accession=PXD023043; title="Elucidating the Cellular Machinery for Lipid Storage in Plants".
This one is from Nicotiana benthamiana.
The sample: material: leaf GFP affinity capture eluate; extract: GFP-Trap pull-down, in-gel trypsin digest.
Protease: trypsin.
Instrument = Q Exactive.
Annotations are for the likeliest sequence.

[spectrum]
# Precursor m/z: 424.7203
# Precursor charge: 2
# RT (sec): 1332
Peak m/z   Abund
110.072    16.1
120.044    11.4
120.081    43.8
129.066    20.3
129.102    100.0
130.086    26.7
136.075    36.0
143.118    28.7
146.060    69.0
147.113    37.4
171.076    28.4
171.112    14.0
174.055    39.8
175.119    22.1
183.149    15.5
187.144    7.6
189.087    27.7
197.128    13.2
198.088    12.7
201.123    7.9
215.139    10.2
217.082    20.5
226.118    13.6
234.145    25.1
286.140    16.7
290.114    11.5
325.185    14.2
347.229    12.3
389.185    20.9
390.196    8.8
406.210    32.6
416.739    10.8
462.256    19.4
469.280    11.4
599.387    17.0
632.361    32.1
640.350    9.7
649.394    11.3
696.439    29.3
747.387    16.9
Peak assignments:
147.113 → y1
234.145 → y2
347.229 → y3
462.256 → y4
632.361 → y6
747.387 → y7
217.082 → b2
129.102 → y1-H2O
130.086 → y1-NH3
189.087 → a2
286.140 → int(DGI)
Peptide: TDGIDLSK, 0.99
Monoisotopic mass: 847.4287 Da | Mass error: -3.1 ppm | Share of listed intensity explained: 36% | Bonds covered: 6 of 7 | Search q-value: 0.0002